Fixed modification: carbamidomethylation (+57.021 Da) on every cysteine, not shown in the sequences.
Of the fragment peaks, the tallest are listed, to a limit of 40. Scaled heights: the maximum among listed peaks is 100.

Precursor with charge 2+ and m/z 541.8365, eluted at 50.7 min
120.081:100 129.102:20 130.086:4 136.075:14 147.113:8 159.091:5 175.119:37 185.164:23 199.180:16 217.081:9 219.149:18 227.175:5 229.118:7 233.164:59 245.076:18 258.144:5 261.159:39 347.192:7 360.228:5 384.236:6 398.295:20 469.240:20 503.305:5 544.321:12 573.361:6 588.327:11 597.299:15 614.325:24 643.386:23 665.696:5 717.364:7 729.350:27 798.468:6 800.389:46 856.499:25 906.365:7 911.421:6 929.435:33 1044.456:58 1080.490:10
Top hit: LINVVGQALR
Assignment confidence: fairly high, 90%
Modified residues: none
Elemental formula: C48H87N15O13
Precursor error: -2.2 ppm
Matched intensity: 15%
Bonds covered: 4 of 9
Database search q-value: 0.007
Species: Schistosoma mansoni
Measured neutral mass: 1081.658 Da
Fragment annotation:
120.081 100 ?
129.102 20 ?
130.086 4 ?
136.075 14 ?
147.113 8 ?
159.091 5 ?
175.119 37 y1
185.164 23 ?
199.180 16 a2
217.081 9 ?
219.149 18 ?
227.175 5 b2
229.118 7 ?
233.164 59 ?
245.076 18 ?
258.144 5 ?
261.159 39 ?
347.192 7 ?
360.228 5 ?
384.236 6 ?
398.295 20 ?
469.240 20 ?
503.305 5 ?
544.321 12 y5
573.361 6 ?
588.327 11 ?
597.299 15 ?
614.325 24 ?
643.386 23 y6
665.696 5 ?
717.364 7 ?
729.350 27 ?
798.468 6 ?
800.389 46 ?
856.499 25 y8
906.365 7 ?
911.421 6 ?
929.435 33 ?
1044.456 58 ?
1080.490 10 ?
Another precursor seems to contribute: RNIFGESDELIAEK/3 at m/z 540.94, with y1 147.113, y3 347.192, b3 384.236, y5 573.361, b5 588.327, b6 717.364

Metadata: Sample from Schistosoma mansoni. Recorded for this sample: material: esophageal fragment of adult worm; time: adult, 45 days after mouse infection. The peptides come from proteins digested with trypsin. Instrument used: Q Exactive HF.